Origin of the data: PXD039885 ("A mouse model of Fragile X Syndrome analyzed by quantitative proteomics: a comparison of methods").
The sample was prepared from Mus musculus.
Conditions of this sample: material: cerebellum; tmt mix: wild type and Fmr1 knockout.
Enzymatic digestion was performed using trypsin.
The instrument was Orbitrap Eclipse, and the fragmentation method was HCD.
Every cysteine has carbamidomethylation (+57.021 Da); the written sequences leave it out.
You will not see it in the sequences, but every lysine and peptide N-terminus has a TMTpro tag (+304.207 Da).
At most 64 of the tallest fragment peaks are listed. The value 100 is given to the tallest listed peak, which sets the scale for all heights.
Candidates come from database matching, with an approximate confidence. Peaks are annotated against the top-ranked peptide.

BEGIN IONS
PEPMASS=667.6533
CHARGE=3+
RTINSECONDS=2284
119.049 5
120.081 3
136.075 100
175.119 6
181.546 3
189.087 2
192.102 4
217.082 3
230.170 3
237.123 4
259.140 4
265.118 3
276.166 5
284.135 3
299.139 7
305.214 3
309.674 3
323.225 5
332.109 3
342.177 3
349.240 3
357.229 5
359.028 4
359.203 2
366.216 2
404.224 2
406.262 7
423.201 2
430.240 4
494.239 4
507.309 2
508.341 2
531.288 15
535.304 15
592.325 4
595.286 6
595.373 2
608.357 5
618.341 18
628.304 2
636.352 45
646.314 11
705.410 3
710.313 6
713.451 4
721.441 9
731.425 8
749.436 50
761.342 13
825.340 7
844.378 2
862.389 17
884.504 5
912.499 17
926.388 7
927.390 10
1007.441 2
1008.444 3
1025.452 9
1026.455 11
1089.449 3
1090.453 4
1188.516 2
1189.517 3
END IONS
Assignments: 136.08 -> imm. Y, 175.12 -> y1, 189.09 -> internal-TD-CO, 217.08 -> internal-TD, 237.12 -> internal-YT-CO, 259.14 -> y2-NH3, 265.12 -> internal-YT, 276.17 -> y2, 305.21 -> cleaved tag, 332.11 -> internal-TDD, 359.20 -> y3-CH4SO, 406.26 -> b1, 423.20 -> y3, 430.24 -> y4-CH4SO, 494.24 -> y4, 507.31 -> a2, 531.29 -> y5-CH4SO, 535.30 -> b2, 595.29 -> y5, 608.36 -> a3, 618.34 -> b3-H2O, 636.35 -> b3, 646.31 -> y6-CH4SO, 710.31 -> y6, 721.44 -> a4, 731.43 -> b4-H2O, 749.44 -> b4, 761.34 -> y7-CH4SO, 825.34 -> y7, 862.39 -> y8-CH4SO, 884.50 -> a5, 912.50 -> b5, 926.39 -> y8, 1025.45 -> y9-CH4SO, 1026.46 -> y9-CH4SO 13C, 1089.45 -> y9, 1188.52 -> y10-CH4SO, 1189.52 -> y10-CH4SO 13C
ID: TETLYYTDDTAM(ox)TR (0.99)
PTMs: oxidation on M12
Elemental formula: C79[13C]7H134N18[15N]2O32S
Monoisotopic mass: 1999.9369 Da
Share of listed intensity explained: 83%
Backbone bonds with an ion: 13 of 13
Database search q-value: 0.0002
Source protein: ADP-ribosylhydrolase ARH3 (Adprs, Q8CG72)
Position in protein: 76-89
Taxon: Mus musculus
Observed mass: 1999.938 Da